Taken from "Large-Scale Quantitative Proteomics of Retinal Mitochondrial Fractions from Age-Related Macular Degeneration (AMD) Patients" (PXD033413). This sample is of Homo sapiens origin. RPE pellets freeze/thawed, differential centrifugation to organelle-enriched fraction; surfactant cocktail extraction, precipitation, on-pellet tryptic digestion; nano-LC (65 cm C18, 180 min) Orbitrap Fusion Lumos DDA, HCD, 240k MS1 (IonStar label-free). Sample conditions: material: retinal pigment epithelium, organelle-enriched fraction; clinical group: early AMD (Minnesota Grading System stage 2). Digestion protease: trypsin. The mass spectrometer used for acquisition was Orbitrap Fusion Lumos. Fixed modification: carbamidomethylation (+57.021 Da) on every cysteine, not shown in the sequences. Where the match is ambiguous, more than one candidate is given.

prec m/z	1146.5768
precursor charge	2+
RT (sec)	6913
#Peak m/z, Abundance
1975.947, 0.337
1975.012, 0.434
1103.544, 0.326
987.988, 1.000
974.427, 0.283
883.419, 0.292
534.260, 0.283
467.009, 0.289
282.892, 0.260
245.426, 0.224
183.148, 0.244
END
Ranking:
- GFIPLGETSSLSHTLFAESGNK (tentative)
Neutral mass: 2291.139 Da
Identified fragments: y5+ at 534.26, y10+ at 1103.54, b19+ at 1975.01, b19++ at 987.99